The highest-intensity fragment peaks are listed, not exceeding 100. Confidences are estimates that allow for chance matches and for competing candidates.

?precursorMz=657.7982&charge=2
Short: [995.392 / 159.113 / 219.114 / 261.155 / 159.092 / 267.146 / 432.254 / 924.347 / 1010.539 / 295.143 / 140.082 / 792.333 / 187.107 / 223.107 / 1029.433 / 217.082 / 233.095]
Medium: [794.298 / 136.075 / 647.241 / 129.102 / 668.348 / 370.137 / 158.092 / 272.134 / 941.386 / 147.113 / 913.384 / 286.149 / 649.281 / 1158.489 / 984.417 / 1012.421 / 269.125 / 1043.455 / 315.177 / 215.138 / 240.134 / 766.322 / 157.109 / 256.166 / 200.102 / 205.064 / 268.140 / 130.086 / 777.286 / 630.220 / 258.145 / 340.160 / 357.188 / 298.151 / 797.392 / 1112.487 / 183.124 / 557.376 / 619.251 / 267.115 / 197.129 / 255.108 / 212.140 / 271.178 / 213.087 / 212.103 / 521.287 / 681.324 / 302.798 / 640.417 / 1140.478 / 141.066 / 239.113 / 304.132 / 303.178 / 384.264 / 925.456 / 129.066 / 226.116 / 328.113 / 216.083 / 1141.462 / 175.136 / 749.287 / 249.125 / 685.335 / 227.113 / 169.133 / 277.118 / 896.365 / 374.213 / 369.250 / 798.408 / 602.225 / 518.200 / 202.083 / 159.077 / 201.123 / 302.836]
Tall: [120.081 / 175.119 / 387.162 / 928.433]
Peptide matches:
* RDDMEFFAQR [almost certain, 99%]
Mass error: -0.3 ppm; Explained intensity: 61%; Bonds covered: 9 of 9; From protein: Asparagine--tRNA ligase (asnS, B4EVB9); Residues: 282-291; Taxon: Proteus mirabilis; Neutral mass: 1313.582 Da
Ions assigned: 120.08 imm(F), 157.11 y1-H2O, 158.09 y1-NH3, 175.12 y1, 200.10 AQ internal, 219.11 FA internal, 249.13 EF-CO internal, 255.11 b2-NH3, 272.13 b2, 277.12 EF internal, 286.15 y2-NH3, 295.14 FF internal, 303.18 y2, 357.19 y3-NH3, 370.14 b3-NH3, 374.21 y3, 387.16 b3, 518.20 b4, 521.29 y4, 619.25 a5, 630.22 b5-NH3, 647.24 b5, 649.28 prec-NH3++, 668.35 y5, 766.32 a6, 777.29 b6-NH3, 794.30 b6, 797.39 y6, 913.38 a7, 924.35 b7-NH3, 928.43 y7, 941.39 b7, 984.42 a8, 995.39 b8-NH3, 1012.42 b8, 1043.46 y8, 1112.49 a9, 1140.48 b9, 1141.46 y9-NH3, 1158.49 y9

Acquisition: The study's record names Candida albicans and Proteus mirabilis HI4320. The sample: strain: HI4320; medium: KBM cell culture medium; treatment: none (unconditioned medium); time: 5 h. Cleavage enzyme: trypsin. Mass spectrometer used: Q Exactive HF.